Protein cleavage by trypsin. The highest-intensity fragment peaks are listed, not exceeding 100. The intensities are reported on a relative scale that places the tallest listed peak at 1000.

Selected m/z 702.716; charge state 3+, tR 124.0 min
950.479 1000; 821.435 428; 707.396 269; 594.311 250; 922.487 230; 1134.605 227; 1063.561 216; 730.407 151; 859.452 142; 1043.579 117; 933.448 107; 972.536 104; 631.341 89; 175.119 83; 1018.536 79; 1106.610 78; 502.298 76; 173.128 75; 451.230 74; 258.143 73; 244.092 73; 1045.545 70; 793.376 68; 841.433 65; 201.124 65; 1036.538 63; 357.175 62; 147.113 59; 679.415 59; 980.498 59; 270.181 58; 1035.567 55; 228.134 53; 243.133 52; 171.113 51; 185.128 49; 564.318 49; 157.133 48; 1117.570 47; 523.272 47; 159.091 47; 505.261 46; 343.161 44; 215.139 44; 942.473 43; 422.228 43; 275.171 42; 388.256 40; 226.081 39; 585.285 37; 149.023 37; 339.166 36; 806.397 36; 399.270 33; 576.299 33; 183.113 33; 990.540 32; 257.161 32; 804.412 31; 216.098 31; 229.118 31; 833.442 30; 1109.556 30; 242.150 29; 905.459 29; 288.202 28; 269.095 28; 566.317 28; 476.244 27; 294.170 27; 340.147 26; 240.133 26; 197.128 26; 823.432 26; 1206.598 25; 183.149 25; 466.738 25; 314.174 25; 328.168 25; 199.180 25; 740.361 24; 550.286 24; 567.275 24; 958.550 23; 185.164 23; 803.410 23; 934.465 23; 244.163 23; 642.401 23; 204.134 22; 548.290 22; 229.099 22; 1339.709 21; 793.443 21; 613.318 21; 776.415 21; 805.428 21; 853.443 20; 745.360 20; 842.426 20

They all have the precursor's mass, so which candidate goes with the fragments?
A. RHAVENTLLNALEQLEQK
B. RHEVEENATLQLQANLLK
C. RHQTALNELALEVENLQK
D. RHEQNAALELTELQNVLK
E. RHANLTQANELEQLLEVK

Candidate C. b and y ions matched in the spectrum: 4 for A, 4 for B, 18 for C, 3 for D and 5 for E.

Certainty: high, 99%
Annotation: 147.113 y1, 157.133 internal AL-CO, 185.128 internal AL, 201.124 internal EV-CO, 215.139 internal EL-CO, 216.098 internal NE-CO, 226.081 internal NE-H2O, 228.134 internal LN, 229.118 internal EV, 242.150 internal LQ, 243.133 internal EL, 244.092 internal NE, 257.161 y2-H2O, 258.143 y2-NH3, 275.171 y2, 294.170 b2, 339.166 internal LNE-H2O, 343.161 internal VEN, 357.175 internal LNE, 388.256 y3, 422.228 b3, 466.738 b8-H2O++, 502.298 y4, 505.261 b4-H2O, 523.272 b4, 566.317 a5, 576.299 b5-H2O, 594.311 b5, 631.341 y5, 707.396 b6, 730.407 y6, 793.443 a7, 804.412 b7-NH3, 821.435 b7, 841.433 y7-H2O, 842.426 y7-NH3, 859.452 y7, 922.487 a8, 933.448 b8-NH3, 950.479 b8, 972.536 y8, 1035.567 a9, 1043.579 y9, 1045.545 b9-H2O, 1063.561 b9, 1106.610 a10, 1117.570 b10-NH3, 1134.605 b10